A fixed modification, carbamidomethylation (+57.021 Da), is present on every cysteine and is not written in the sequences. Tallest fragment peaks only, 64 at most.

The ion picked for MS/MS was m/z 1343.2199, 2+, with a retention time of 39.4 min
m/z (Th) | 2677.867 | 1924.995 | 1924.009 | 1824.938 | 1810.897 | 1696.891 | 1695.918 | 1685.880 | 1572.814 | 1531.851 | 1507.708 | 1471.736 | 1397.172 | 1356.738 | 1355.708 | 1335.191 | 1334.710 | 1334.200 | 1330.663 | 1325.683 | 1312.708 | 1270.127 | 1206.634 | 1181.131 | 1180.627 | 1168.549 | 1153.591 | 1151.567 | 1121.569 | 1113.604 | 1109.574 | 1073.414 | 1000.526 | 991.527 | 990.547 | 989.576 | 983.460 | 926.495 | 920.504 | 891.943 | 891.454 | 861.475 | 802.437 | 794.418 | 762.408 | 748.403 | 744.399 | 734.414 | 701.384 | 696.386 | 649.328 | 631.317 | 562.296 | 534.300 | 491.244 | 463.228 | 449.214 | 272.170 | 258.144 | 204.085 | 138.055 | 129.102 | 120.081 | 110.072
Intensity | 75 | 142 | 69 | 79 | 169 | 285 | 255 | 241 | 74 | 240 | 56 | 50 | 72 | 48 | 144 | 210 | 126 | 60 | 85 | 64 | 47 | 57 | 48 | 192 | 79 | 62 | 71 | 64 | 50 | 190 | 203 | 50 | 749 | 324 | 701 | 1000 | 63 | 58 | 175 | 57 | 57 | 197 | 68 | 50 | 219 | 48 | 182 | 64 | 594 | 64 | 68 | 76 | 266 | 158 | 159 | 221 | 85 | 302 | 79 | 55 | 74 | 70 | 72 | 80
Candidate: LPDHVSIVEPKDEILPTTPISEQK
Confidence: secure
Mods: none
Formula: C120H197N29O40
Monoisotopic mass: 2684.4273 Da
Bond coverage: 12 of 23
Protein match: Small ribosomal subunit protein uS3 (RPS3, P23396)
Location: 204-227
Stretches of unproven order: L1-D3, P10-I14, P16-T17, P19-I20, S21-K24
Explained peaks: 1000.526 = y9; 701.384 = y6; 562.296 = b5; 1695.918 = y15; 1685.880 = b15; 463.228 = b4; 762.408 = b7; 861.475 = b8; 1181.131 = y21^2+ isotope; 1113.604 = y10; 744.399 = b7-H2O; 491.244 = y4; 534.300 = a5; 1334.710 = parent-NH3^2+; 449.214 = int. PDHV; 110.072 = imm H; 258.144 = y2-NH3; 1180.627 = y21^2+; 1824.938 = y16; 631.317 = b6-H2O; 1572.814 = b14; 129.102 = y1-H2O; 1924.009 = y17; 649.328 = b6; 802.437 = y7; 696.386 = int. PKDEIL; 734.414 = a7; 1334.200 = parent-H2O^2+

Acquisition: The analysed material came from Homo sapiens. Sample details: run type: fraction series; strain: HCCLM3; material: cells; health: hepatocellular carcinoma; method: Q Exactive, data-dependent LC-MS/MS. Fragmentation technique: HCD.